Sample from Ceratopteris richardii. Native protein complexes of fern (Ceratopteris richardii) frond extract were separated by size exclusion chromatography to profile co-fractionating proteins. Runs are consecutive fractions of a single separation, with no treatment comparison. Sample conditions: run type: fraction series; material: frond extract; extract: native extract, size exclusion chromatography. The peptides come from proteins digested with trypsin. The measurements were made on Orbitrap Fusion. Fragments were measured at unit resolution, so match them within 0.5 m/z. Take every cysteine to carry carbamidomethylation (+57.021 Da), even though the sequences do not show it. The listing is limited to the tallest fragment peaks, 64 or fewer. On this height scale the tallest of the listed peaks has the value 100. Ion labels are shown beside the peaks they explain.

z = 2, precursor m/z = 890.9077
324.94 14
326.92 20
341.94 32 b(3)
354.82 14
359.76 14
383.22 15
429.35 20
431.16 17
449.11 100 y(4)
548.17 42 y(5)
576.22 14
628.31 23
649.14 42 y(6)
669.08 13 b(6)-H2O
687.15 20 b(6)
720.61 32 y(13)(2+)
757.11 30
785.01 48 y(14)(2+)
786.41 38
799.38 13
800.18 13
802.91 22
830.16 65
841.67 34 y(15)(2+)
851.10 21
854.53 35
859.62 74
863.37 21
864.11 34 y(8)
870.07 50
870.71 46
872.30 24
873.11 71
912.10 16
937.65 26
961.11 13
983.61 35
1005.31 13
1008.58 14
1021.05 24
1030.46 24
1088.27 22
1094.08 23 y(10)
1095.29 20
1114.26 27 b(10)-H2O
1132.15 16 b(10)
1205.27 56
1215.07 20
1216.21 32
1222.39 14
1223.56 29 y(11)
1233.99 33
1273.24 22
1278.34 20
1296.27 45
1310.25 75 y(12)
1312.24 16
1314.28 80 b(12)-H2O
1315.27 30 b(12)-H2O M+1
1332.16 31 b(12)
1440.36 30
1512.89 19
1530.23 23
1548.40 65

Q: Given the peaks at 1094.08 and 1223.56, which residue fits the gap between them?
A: Peak-to-peak difference 129.48; matches glutamate (E), residue mass 129.04.

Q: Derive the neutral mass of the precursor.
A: 1779.801 Da, from (m/z − 1.00728) × 2.

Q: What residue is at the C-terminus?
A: Lysine, K.

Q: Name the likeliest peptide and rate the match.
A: VLEESEDDSQTVSQSK (prob. 99%)

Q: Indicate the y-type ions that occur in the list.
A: y4, y5, y6, y8, y10, y11, y12, y13, y14 and y15.

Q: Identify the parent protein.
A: Isocitrate lyase (KP509_35G017100, A0A8T2QE82), residues 424 to 439.